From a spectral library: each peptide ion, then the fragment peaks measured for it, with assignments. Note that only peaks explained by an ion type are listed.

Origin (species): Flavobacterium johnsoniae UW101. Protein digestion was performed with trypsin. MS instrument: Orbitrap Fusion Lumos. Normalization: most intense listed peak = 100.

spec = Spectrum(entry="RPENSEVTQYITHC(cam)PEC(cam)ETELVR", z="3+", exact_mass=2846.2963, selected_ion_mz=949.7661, ions=[(1132.523, 100, "y9"), (1292.552, 38, "y10"), (1041.490, 34, "b9"), (1204.552, 24, "b10"), (1289.640, 17, "a11"), (1418.681, 17, "b12"), (713.318, 16, "b6"), (812.385, 16, "b7"), (1176.556, 15, "a10"), (1400.670, 15, "b12-H2O"), (1429.609, 15, "y11"), (1530.656, 14, "y12"), (1317.635, 12, "b11"), (906.429, 12, "y7"), (1390.686, 12, "a12"), (913.432, 11, "b8"), (239.113, 9, "TH internal"), (175.118, 9, "y1"), (617.359, 7, "y5"), (298.096, 7, "HC(cam) internal"), (895.422, 7, "b8-H2O"), (387.270, 7, "y3"), (448.215, 6, "b8-H2O++"), (1013.495, 6, "a9"), (1035.471, 6, "y8"), (1275.531, 5, "y10-NH3"), (399.143, 5, "THC(cam) internal"), (457.221, 5, "b8++"), (1115.504, 4, "y9-NH3"), (602.781, 4, "b10++"), (387.132, 4, "C(cam)PE internal"), (715.313, 4, "y11++"), (1187.529, 4, "b10-NH3"), (230.112, 4, "TQ internal"), (1024.468, 3, "b9-NH3"), (254.160, 3, "b2")])
Probability correct: 0.99